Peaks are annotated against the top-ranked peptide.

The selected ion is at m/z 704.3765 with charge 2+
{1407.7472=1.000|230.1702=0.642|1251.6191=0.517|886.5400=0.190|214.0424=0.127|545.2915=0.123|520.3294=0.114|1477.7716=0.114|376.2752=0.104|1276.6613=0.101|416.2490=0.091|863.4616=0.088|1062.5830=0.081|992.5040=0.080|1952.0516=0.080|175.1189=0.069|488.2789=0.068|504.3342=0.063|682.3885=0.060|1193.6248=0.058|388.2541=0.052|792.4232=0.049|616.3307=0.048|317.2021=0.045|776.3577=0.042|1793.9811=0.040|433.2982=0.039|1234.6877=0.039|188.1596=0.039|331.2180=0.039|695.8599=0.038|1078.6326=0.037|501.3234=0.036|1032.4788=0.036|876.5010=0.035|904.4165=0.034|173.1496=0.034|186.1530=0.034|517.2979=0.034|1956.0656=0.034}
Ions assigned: p+ = 1407.7472 | intact tag = 230.1702 | b2+ = 545.2915 | y1+ = 376.2752 | b1+ = 416.2490 | y5+ = 863.4616 | y6+ = 992.5040 | y2+ = 504.3342 | a1+ = 388.2541 | y4+ = 792.4232 | b3+ = 616.3307 | b4+ = 776.3577 | p-NH3++ = 695.8599 | b6+ = 1032.4788 | b5+ = 904.4165 | a2+ = 517.2979
Interpretation: (tmt)-WEAC(cam)QQK(tmt)
Probability: 99%
Close rivals: none close
PTMs: a TMT 6/10/11-plex tag on the N-terminus, carbamidomethylation on C4 and a TMT 6/10/11-plex tag on K7
Elemental formula: C56[13C]8H100N14[15N]2O17S
Theoretical neutral mass: 1406.7382 Da
Matched intensity: 55%
Bonds covered: 6 of 6
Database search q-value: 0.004
Protein match: Annexin A10 (ANXA10, Q9UJ72)
Location: 181-187
Neutral mass: 1406.738 Da
Residues the ladder does not order: none

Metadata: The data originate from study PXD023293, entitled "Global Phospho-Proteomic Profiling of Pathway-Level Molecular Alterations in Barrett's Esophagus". The sample originates from Homo sapiens. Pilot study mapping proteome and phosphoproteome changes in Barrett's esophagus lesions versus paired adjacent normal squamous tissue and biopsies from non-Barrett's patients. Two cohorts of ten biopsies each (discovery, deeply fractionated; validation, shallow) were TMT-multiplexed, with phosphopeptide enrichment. Sample conditions: material: esophageal biopsy; multiplexed: Barrett's esophagus, paired adjacent normal and non-Barrett's control biopsies. enzyme=trypsin. Note that the instrument was Q Exactive HF-X. These are deconvoluted peaks, so an ion of higher charge, the precursor included, can appear at its 1+ m/z.